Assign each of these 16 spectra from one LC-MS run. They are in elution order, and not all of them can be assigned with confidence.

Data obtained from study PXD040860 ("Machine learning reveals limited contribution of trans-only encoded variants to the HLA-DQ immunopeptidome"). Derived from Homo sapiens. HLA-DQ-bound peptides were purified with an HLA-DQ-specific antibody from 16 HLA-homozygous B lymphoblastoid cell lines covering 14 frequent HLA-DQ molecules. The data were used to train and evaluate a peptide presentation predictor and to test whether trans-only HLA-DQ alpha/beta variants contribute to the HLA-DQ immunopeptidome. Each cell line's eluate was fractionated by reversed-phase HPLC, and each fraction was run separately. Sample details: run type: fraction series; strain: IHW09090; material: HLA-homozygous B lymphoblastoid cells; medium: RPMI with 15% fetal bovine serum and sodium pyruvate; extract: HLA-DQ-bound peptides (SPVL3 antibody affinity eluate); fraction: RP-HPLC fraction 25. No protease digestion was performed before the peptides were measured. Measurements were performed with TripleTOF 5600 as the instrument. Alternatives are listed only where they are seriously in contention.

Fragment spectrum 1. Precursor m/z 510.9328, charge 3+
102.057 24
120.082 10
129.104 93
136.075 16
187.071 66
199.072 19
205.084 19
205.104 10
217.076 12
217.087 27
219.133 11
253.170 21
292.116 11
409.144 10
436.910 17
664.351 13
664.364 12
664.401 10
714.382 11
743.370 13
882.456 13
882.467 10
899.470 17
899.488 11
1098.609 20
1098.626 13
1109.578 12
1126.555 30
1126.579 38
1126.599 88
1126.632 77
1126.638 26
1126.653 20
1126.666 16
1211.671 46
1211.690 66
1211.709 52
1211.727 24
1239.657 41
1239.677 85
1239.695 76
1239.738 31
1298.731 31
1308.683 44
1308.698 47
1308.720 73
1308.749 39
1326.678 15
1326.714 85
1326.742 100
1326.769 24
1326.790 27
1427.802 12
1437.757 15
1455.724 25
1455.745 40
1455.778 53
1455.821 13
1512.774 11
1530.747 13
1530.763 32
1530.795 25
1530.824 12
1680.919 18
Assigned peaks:
205.084,y2 +EG
292.116,y3 +S
743.370,b7
899.470,b8 +R
1126.599,b10 +IN
1239.677,b11 +I
1326.714,b12 +S
1455.745,b13 +E
187.071,y2-H2O
253.170,b2-NH3
882.456,b8-NH3
1109.578,b10-NH3
1308.698,b12-H2O
1437.757,b13-H2O
1098.609,a10
1211.690,a11
1298.731,a12
1530.795,prec
102.057,immonium E
Candidate: IREESGARINISEG
Conf.: 90%
Other contenders: nothing close
PTMs: none; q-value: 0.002; Neutral mass: 1529.777 Da

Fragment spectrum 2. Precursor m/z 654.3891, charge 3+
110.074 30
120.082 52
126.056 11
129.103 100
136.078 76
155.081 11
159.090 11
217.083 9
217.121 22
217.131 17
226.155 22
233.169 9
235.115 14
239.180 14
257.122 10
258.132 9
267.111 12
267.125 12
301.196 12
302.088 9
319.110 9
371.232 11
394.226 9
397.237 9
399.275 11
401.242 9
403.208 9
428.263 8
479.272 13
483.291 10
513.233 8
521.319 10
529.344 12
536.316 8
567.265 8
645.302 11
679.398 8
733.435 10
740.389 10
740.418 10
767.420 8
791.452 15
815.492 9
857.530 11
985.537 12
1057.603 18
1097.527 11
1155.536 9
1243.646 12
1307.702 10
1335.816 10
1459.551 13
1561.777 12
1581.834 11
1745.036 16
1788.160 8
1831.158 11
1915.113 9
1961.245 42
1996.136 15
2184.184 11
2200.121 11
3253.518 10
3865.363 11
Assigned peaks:
217.121,y2 +PT
403.208,y3 +W
791.452,y6 +FLK
226.155,b2 +KP
483.291,b4 +KE
1057.603,b9
529.344,b9++
1745.036,b14
479.272,y8-H2O++
371.232,int. EKL
428.263,int. LKW
120.082,immonium F
136.078,immonium Y
159.090,immonium W
Candidate: KPKEKLVYAIFLKWPT
Conf.: 90%
Other contenders: nothing close
PTMs: none; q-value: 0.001; Neutral mass: 1960.145 Da

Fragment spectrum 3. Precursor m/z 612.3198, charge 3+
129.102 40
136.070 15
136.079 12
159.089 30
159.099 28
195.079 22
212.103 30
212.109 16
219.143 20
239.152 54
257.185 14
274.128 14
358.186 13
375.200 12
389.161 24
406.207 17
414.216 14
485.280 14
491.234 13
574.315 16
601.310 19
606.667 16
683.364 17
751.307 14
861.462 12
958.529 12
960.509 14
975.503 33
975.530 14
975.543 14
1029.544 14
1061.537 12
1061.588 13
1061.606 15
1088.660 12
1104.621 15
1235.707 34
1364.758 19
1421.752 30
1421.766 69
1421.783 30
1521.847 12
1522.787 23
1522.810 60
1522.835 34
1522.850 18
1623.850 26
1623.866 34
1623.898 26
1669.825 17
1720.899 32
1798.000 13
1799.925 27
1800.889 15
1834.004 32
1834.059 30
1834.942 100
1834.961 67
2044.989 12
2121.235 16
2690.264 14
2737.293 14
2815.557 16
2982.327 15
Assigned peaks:
375.200,y3 +WGL
975.543,y9
1235.707,y11 +FL
1364.758,y12 +E
1421.752,y13 +G
1522.810,y14 +T
1623.850,y15 +T
1720.899,y16 +P
574.315,y16+++
212.103,b2 +NP
958.529,y9-NH3
195.079,b2-NH3
1834.942,prec
159.089,immonium W
Candidate: NPTTGEFLGRTAKSWGL
Conf.: 99%
Other contenders: nothing close
PTMs: none; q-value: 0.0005; Neutral mass: 1833.938 Da

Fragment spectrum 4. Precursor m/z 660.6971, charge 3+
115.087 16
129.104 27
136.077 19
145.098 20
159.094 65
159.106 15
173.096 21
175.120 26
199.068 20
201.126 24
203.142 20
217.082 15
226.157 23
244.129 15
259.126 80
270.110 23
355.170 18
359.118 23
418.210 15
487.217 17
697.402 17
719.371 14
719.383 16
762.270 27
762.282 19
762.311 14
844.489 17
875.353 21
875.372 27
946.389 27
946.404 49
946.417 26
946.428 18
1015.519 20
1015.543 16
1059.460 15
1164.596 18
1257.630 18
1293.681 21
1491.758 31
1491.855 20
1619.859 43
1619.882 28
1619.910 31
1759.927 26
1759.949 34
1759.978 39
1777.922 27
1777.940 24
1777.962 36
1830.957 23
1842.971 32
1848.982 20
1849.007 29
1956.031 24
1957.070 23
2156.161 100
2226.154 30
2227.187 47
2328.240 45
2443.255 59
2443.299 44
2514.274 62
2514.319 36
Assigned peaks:
203.142,y2 +AL
226.157,b2 +KP
697.402,b6
844.489,b7 +F
1491.855,b13
1619.859,b14 +Q
1777.940,b16 +AS
1848.982,b17 +A
1759.927,b16-H2O
1830.957,b17-H2O
136.077,immonium Y
159.094,immonium W
Candidate: KPWALTFSYGRALQASAL
Conf.: 90%
Other contenders: nothing close
PTMs: none; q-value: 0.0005; Neutral mass: 1979.069 Da

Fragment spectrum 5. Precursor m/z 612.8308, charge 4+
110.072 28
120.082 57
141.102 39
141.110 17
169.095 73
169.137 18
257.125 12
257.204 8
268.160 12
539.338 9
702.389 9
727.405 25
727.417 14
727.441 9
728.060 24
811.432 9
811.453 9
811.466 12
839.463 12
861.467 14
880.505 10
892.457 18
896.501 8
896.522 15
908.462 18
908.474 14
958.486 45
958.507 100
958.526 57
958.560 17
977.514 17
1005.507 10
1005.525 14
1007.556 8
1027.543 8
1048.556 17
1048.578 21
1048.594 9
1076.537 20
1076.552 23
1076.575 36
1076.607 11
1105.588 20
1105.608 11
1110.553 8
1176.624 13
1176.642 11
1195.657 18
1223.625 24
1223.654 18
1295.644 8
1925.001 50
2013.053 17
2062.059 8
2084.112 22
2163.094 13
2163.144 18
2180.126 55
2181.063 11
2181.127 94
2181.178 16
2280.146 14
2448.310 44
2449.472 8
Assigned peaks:
257.125,y2 +HT
861.467,y7
958.507,y8 +P
1105.588,y9 +F
1176.624,y10 +A
2013.053,y17
2084.112,y18 +A
2181.127,y19 +P
2280.146,y20 +V
169.095,b2 +AP
268.160,b3 +V
2163.094,y19-H2O
908.462,b9-NH3
892.457,b17-H2O++
141.102,a2
2448.310,prec
539.338,int. PTLRA
702.389,int. PTLRAY
110.072,immonium H
120.082,immonium F
Candidate: APVPAFEGRSFLAFPTLRAYHT
Conf.: 90%
Other contenders: nothing close
PTMs: none; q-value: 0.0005; Neutral mass: 2447.294 Da

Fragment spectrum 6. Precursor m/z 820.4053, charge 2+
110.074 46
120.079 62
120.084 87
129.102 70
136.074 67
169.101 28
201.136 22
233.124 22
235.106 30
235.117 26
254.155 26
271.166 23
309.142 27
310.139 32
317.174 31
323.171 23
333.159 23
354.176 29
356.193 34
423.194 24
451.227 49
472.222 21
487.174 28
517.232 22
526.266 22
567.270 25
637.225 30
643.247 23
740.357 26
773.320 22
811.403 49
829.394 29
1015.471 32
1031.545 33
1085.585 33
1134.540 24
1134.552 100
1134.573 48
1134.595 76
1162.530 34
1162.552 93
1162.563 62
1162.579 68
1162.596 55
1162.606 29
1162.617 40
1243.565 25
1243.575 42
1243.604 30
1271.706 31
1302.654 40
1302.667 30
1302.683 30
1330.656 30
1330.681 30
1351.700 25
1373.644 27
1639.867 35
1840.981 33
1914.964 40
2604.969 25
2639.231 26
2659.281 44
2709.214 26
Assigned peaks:
310.139,y3 +FSG
829.394,y8
1243.575,y11 +EER
526.266,b5
811.403,b7 +ER
1015.471,b9 +FG
1162.552,b10 +F
1330.656,b12 +PA
1134.552,a10
1302.654,a12
120.079,immonium F
Candidate: GPLEEERFGFPAFSG
Conf.: 90%
Other contenders: nothing close
PTMs: none; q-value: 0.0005; Neutral mass: 1638.796 Da

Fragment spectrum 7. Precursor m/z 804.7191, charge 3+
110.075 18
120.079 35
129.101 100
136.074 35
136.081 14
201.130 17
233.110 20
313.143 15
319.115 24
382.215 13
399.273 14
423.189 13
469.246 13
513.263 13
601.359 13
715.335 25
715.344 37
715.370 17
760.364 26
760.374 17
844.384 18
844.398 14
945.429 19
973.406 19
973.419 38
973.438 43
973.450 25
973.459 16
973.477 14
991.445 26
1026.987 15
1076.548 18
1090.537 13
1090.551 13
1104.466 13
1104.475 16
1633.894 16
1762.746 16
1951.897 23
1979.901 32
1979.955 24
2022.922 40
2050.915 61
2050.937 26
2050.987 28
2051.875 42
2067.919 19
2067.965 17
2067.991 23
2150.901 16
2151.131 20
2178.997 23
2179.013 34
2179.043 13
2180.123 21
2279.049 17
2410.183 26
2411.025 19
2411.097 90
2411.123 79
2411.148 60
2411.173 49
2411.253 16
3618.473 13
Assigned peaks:
233.110,y2 +VD
513.263,b5
715.335,b7 +SD
844.384,b8 +E
973.419,b9 +E
1104.466,b10 +M
1762.746,b15
2051.875,b18 +AFA
1090.537,b19++ +K
2279.049,b20 +V
991.445,y17-NH3++
2067.919,y18-H2O
945.429,a9
120.079,immonium F
Candidate: [Acetyl]-ARGSVSDEEMMELREAFAKVD
Conf.: 90%
Other contenders: nothing close
PTMs: acetylation on the N-terminus; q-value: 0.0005; Neutral mass: 2411.135 Da

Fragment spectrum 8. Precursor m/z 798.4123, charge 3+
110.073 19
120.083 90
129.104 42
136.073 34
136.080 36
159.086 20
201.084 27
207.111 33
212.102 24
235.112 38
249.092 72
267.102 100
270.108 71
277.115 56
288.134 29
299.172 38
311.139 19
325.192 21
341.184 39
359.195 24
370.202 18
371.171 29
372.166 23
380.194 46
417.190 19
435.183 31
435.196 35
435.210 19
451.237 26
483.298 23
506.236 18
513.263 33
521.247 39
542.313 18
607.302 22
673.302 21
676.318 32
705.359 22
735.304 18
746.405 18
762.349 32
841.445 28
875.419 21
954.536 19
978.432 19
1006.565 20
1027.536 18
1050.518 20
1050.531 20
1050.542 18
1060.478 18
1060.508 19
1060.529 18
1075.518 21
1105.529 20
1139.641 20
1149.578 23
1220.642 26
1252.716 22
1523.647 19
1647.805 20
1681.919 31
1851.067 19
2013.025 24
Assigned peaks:
267.102,y2 +M[Oxidation]T
380.194,y3 +I
1050.518,y9
1149.578,y10 +V
1220.642,y11 +A
435.183,b4
506.236,b5 +A
762.349,b8 +QGA
875.419,b9 +L
1060.508,b11 +AN
249.092,y2-H2O
288.134,b3-H2O
417.190,b4-H2O
673.302,b7-H2O
299.172,int. LAN
120.083,immonium F
Candidate: ASFEAQGALANIAVDKANLEIM[Oxidation]T
Conf.: 90%
Other contenders: nothing close
PTMs: oxidation on M22; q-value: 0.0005; Neutral mass: 2392.215 Da

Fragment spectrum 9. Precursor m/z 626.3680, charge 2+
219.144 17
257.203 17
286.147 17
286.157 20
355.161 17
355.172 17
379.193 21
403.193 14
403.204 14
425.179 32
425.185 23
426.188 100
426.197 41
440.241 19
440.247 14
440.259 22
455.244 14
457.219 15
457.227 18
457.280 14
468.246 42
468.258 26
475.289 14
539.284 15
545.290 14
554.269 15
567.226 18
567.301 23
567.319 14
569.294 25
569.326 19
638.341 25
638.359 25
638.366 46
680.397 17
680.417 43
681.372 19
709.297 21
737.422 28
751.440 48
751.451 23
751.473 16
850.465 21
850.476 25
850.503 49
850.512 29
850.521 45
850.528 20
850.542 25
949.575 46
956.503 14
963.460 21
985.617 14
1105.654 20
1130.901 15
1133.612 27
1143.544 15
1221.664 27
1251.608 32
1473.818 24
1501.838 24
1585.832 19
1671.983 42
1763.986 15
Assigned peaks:
468.246,b5
680.397,b7 +LV
751.440,b8 +A
850.503,b9 +V
949.575,b10 +V
379.193,b4-H2O
440.247,a5
Candidate: IPEGALVAVVGQV
Conf.: 90%
Other contenders: nothing close
PTMs: none; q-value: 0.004; Neutral mass: 1250.721 Da

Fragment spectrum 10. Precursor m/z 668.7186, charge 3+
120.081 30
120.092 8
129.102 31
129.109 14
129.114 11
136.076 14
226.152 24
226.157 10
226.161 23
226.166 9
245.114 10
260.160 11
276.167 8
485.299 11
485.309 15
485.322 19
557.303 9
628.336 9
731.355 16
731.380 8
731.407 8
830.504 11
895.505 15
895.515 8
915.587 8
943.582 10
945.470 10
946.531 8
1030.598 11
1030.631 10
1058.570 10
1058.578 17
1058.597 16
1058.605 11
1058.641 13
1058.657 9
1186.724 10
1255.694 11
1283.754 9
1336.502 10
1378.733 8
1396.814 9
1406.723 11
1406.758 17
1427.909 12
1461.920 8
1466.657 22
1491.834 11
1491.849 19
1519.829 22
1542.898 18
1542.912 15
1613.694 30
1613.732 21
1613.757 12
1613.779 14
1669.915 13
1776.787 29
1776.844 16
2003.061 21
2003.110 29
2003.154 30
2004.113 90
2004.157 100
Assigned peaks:
260.160,y2 +IQ
485.309,y4 +PK
1542.898,y14
1406.758,b13
1519.829,b14 +I
1378.733,a13
1491.834,a14
2004.113,prec
120.081,immonium F
129.114,immonium R
136.076,immonium Y
Candidate: ADFKDALARVYGVIPKIQ
Conf.: 90%
Other contenders: nothing close
PTMs: none; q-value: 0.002; Neutral mass: 2003.134 Da

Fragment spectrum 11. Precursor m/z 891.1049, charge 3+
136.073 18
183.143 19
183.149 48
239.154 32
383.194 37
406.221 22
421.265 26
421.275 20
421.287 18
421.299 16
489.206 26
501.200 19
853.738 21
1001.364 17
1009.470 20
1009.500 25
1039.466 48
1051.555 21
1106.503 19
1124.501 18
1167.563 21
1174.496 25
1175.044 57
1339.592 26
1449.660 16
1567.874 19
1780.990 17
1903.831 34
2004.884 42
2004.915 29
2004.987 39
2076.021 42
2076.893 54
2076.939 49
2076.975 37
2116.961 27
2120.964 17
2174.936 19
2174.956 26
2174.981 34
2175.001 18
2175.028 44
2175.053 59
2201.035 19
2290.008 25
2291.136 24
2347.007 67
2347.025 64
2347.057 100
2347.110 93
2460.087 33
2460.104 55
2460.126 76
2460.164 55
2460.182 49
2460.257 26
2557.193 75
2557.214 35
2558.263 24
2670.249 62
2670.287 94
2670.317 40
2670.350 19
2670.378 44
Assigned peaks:
1009.470,y9
1124.501,y10 +D
2076.939,y18
2558.263,y23
1106.503,y10-H2O
1449.660,y13-NH3
183.149,a2
136.073,immonium Y
Candidate: LPIGDVATQYFADRDMFCAGRVPE
Conf.: 60%
Other contenders: nothing close
Neutral mass: 2670.293 Da

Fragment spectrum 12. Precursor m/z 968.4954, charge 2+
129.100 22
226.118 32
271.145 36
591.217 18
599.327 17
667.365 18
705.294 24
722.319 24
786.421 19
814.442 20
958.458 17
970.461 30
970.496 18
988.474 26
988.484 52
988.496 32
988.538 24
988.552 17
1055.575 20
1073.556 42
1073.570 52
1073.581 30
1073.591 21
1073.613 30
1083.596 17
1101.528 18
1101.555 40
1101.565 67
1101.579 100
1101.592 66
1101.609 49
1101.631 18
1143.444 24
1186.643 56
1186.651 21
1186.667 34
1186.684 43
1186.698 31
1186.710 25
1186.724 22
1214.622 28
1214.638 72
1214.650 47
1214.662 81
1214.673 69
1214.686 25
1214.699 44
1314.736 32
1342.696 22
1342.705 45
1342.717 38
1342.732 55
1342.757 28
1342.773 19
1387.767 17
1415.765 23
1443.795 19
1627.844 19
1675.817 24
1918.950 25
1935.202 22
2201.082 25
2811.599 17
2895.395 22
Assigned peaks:
722.319,y7
667.365,b6
814.442,b7 +F
988.484,b9 +SS
1101.565,b10 +I
1214.650,b11 +I
1342.717,b12 +Q
1443.795,b13 +T
705.294,y7-NH3
970.461,b9-H2O
1083.596,b10-H2O
599.327,b11-NH3++
786.421,a7
1073.581,a10
1186.667,a11
1314.736,a12
1415.765,a13
Candidate: GPQLRDFSSIIQTCSGNI
Conf.: 90%
Other contenders: nothing close
PTMs: none; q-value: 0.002; Neutral mass: 1934.976 Da

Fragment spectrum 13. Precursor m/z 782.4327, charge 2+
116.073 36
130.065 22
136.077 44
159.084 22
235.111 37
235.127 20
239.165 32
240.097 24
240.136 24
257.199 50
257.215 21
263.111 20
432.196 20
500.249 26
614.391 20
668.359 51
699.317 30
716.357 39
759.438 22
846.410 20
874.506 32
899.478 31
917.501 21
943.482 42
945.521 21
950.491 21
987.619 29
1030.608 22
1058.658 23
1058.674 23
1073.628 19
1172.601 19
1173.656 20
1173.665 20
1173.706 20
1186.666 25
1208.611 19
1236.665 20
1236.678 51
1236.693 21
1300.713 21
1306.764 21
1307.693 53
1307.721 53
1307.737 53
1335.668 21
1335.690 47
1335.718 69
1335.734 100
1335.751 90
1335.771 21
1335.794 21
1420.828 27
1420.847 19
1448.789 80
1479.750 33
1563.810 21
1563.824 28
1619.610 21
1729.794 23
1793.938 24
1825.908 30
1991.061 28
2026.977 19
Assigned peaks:
116.073,y1 +P
874.506,y8
987.619,y9 +L
1058.658,y10 +A
1173.665,y11 +D
263.111,b2 +DF
917.501,b8
1236.665,b11 +VYG
1335.718,b12 +V
668.359,b12++
1448.789,b13 +I
899.478,b8-H2O
500.249,b9-NH3++
235.111,a2
1307.737,a12
1420.828,a13
136.077,immonium Y
Candidate: DFKDALARVYGVIP
Conf.: 99%
Other contenders: nothing close
PTMs: none; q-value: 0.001; Neutral mass: 1562.851 Da

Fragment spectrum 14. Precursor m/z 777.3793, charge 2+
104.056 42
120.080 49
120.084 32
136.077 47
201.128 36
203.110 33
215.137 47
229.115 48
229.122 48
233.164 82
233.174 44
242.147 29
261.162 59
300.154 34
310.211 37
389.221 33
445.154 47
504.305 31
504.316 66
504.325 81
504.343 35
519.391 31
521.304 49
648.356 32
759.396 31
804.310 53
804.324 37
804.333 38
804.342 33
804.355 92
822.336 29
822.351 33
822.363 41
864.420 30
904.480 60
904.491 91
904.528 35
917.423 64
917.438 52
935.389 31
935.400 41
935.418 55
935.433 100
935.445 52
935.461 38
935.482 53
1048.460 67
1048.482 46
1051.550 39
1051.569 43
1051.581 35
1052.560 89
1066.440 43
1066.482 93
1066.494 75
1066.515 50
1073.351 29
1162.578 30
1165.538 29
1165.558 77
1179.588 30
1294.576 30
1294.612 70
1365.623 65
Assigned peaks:
215.137,b2 +IT
864.420,b7
935.433,b8 +A
1066.482,b9 +M
1165.538,b10 +V
1294.576,b11 +E
1365.623,b12 +A
242.147,y3-H2O
310.211,b3-H2O
917.423,b8-H2O
1048.460,b9-H2O
136.077,immonium Y
Candidate: ITIYDEEAMVEAVA
Conf.: 99%
Other contenders: nothing close
PTMs: none; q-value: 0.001; Neutral mass: 1552.744 Da

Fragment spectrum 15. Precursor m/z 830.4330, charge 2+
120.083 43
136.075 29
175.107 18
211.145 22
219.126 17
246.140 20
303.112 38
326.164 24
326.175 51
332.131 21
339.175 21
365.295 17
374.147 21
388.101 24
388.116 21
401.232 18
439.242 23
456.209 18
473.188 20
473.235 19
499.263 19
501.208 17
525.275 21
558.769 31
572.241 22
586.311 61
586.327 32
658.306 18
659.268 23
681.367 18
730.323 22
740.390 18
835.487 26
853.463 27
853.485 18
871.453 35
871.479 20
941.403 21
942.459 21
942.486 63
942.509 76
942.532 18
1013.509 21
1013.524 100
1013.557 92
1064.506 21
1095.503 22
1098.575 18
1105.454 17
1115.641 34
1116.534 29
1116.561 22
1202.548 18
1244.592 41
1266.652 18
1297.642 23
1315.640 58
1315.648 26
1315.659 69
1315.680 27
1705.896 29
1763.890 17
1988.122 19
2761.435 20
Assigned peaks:
175.107,y2 +GV
246.140,y3 +A
211.145,b2 +LP
586.327,b5 +IDF
871.453,b8 +PTS
942.486,b9 +A
1013.524,b10 +A
1116.534,b11 +C
1244.592,b12 +Q
1315.640,b13 +A
303.112,int. ACQ
326.164,int. PID
374.147,int. AACQ
473.235,int. PIDF
120.083,immonium F
Candidate: LPIDFPTSAACQAVAGV
Conf.: 99%
Other contenders: nothing close
PTMs: none; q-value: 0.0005; Neutral mass: 1658.851 Da

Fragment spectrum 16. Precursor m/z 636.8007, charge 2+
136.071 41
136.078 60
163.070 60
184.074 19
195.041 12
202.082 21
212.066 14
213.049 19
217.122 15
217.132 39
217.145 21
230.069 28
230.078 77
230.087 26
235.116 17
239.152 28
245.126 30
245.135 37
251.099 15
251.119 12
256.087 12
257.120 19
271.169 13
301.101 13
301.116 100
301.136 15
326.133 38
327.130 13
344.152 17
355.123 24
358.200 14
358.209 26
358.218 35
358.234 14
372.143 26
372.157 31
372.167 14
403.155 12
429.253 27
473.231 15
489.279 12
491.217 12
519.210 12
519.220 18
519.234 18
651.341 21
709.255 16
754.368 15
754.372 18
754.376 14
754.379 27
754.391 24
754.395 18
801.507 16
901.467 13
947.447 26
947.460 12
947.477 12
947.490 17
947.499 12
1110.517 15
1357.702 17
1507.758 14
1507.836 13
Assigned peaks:
163.070,y2 +SG
326.133,y3 +Y
754.376,y7
901.467,y8 +F
230.078,b2 +DN
301.116,b3 +A
372.157,b4 +A
519.220,b5 +F
947.460,b9
1110.517,b10 +Y
212.066,b2-H2O
213.049,b2-NH3
355.123,b4-NH3
202.082,a2
344.152,a4
491.217,a5
257.120,int. NAA
358.209,int. PFL
429.253,int. PFLA
136.078,immonium Y
Candidate: DNAAFPFLAYSG
Conf.: 99%
Other contenders: nothing close
PTMs: none; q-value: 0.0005; Neutral mass: 1271.587 Da